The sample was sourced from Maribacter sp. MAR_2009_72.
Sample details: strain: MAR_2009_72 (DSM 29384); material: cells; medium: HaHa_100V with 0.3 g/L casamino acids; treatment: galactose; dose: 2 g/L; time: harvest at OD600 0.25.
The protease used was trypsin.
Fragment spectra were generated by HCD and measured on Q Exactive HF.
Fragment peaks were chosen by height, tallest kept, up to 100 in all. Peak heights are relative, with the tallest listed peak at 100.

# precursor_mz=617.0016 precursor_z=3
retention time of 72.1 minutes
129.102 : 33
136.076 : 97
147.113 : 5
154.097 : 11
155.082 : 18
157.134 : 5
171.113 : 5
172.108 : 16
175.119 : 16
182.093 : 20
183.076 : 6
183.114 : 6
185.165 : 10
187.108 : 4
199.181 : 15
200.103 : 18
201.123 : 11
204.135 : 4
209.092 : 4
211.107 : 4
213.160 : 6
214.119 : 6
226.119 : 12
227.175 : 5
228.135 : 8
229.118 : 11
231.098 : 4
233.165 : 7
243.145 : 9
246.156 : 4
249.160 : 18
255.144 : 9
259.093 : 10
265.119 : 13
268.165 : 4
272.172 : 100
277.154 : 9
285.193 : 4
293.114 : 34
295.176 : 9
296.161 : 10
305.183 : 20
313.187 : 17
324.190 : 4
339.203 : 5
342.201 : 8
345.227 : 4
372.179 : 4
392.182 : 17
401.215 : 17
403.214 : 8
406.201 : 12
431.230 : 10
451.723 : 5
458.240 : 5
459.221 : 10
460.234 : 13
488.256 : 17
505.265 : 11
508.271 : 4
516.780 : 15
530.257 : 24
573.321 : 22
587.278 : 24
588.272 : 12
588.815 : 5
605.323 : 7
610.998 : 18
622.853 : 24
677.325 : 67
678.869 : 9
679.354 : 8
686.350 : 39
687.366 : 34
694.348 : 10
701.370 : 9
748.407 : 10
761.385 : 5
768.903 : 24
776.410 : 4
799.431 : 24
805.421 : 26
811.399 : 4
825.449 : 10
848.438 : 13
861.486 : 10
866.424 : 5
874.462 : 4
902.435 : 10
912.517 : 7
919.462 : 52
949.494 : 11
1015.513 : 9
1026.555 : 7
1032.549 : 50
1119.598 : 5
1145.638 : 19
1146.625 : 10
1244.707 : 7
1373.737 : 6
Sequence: QALYEVILNKFEEPR 0.99
Mods: none
Precursor mass error: +2.6 ppm
Explained intensity: 76%
Cleavages seen: 13 of 14
From protein: Tryptophan--tRNA ligase (trpS, A0A223V427)
Position in protein: 267-281
Precursor neutral mass: 1847.983 Da
Order not shown by the fragments: Q1-A2
Fragment ions: y1 +R = 175.12 | y2 +P = 272.17 | y3 +E = 401.22 | y4 +E = 530.26 | y5 +F = 677.33 | y6 +K = 805.42 | y6(2+) = 403.21 | y7 +N = 919.46 | y7(2+) = 460.23 | y8 +L = 1032.55 | y8(2+) = 516.78 | y9 +I = 1145.64 | y9(2+) = 573.32 | y10 +V = 1244.71 | y10(2+) = 622.85 | y11 +E = 1373.74 | y12(2+) +Y = 768.90 | y13(2+) +L = 825.45 | b2 +QA = 200.10 | b3 +L = 313.19 | y2-NH3 = 255.14 | y7-NH3 = 902.44 | y7-NH3(2+) = 451.72 | y8-NH3 = 1015.51 | b2-H2O = 182.09 | b2-NH3 = 183.08 | b3-H2O = 295.18 | b3-NH3 = 296.16 | b4-H2O = 458.24 | b4-NH3 = 459.22 | b5-H2O = 587.28 | b5-NH3 = 588.27 | b6-H2O = 686.35 | b7-H2O = 799.43 | b8-H2O = 912.52 | b9-H2O = 1026.56 | a2 = 172.11 | a3 = 285.19 | precursor-H2O(3+) = 611.00 | internal VI-CO = 185.17 | internal IL-CO = 199.18 | internal EV-CO = 201.12 | internal EV-H2O = 211.11 | internal VI = 213.16 | internal IL = 227.18 | internal LN = 228.14 | internal EV = 229.12 | internal EE-CO = 231.10 | internal NK = 243.15 | internal LY-CO = 249.16 | internal EE = 259.09 | internal YE-CO = 265.12 | internal LY = 277.15 | internal YE = 293.11 | internal EVI-H2O = 324.19 | internal EVI = 342.20 | internal YEV = 392.18 | internal LYE = 406.20 | internal LYEV = 505.27 | Imm-Y = 136.08